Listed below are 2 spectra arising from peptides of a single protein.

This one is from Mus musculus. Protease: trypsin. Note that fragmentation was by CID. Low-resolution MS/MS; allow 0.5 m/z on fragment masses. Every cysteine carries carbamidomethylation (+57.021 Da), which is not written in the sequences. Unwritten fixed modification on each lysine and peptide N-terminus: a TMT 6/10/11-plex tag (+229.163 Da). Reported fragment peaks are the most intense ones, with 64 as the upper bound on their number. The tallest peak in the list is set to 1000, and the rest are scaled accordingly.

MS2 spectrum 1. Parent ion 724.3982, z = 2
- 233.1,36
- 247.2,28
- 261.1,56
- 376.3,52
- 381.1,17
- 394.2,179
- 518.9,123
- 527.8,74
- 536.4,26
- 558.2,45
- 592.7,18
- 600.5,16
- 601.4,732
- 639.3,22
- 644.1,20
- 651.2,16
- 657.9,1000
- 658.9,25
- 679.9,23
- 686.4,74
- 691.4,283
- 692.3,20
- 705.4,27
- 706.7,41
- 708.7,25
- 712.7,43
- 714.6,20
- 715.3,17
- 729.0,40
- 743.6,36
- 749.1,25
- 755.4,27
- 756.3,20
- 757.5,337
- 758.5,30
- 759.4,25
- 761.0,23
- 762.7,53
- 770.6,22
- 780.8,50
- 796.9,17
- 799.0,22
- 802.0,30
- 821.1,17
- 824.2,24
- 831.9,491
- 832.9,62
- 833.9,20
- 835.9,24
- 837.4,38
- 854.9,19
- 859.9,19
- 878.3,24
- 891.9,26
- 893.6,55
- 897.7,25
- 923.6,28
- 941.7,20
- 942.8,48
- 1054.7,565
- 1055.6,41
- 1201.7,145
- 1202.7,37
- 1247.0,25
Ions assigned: y2+ +LD (247.2), y3+ +F (394.2), y6+ +PSI (691.4), b4+ (686.4), b5+ +A (757.5), b7+ +PS (941.7), b8+ +I (1054.7), b9+ +F (1201.7), y3-H2O+ (376.3), b7-H2O+ (923.6), y6+ isotope (692.3), b5+ isotope (758.5), b8+ isotope (1055.6), b9+ isotope (1202.7)
Matches: {"VVEEAPSIFLD": "firm, 99%"}

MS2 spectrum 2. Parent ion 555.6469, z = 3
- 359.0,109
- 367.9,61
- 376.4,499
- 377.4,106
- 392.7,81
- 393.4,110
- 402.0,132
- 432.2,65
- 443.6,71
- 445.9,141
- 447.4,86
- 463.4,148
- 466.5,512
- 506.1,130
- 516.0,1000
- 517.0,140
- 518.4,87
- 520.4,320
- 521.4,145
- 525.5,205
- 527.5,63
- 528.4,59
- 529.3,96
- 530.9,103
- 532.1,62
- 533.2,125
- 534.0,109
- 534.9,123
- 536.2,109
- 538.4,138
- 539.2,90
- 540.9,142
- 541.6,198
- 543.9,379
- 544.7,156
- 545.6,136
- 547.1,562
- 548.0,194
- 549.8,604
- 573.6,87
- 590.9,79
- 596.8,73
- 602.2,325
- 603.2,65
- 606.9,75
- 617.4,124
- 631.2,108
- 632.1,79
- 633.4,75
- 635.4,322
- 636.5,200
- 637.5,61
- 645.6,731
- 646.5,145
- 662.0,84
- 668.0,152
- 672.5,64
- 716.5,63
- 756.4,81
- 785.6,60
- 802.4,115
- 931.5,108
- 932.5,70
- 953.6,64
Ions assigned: y1+ +K (376.4), y2+ +S (463.4), y3+ +G (520.4), y4+ +D (635.4), y5++ +V (367.9), y6++ +E (432.2), b6+ (802.4), b6++ (402.0), b7+ +E (931.5), b7++ (466.5), b8++ +V (516.0), b9++ +D (573.6), b11++ +GS (645.6), y4-H2O+ (617.4), y5-H2O+ (716.5), prec-H2O+++ (549.8), y1+ isotope (377.4), y3+ isotope (521.4), b7+ isotope (932.5)
Matches: {"GPAFTVEVDGSK": "firm, 99%"}

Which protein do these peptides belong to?
Propionyl-CoA carboxylase alpha chain, mitochondrial (Pcca, Q91ZA3).

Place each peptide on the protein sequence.
VVEEAPSIFLD (295-305), GPAFTVEVDGSK (574-585).

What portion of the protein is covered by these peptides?
The peptides cover 23 of the 724 residues, i.e. 3%.